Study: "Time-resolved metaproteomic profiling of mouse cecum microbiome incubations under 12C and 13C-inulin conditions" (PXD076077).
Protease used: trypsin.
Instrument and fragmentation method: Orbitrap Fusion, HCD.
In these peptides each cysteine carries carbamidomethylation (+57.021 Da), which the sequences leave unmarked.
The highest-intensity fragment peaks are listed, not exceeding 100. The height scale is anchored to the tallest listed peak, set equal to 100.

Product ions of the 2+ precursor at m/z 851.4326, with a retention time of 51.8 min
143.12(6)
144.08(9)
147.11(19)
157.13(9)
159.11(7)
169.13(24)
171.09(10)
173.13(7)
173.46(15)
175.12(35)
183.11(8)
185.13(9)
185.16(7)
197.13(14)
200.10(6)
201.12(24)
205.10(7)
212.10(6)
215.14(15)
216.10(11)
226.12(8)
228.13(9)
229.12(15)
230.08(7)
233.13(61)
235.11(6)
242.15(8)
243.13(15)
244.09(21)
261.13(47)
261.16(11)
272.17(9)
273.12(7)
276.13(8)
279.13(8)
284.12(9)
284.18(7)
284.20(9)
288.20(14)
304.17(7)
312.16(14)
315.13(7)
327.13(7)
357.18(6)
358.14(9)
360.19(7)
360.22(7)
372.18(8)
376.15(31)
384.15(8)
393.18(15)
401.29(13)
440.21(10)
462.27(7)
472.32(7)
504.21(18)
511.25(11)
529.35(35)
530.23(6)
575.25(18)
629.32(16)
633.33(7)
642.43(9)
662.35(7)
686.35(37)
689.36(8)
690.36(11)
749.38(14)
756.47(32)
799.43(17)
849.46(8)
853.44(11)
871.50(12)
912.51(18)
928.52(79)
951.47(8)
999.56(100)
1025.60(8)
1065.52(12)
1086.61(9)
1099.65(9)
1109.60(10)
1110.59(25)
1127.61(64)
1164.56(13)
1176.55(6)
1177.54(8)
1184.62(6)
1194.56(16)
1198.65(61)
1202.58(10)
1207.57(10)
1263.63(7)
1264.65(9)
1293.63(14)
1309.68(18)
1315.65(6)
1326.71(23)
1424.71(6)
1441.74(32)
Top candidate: QLDQAM(ox)AGDNIGALLR
Chance of being right: 99%
PTMs: oxidation on M6
Formula: C70H120N22O25S
Observed mass: 1700.851 Da
Peaks accounted for: y1 = 175.12, b2 = 242.15, internal AGD = 244.09, y2 = 288.20, internal DQA = 315.13, b3 = 357.18, y3 = 401.29, y4 = 472.32, y5 = 529.35, y6 = 642.43, y7 = 756.47, y8 = 871.50, y9 = 928.52, y10 = 999.56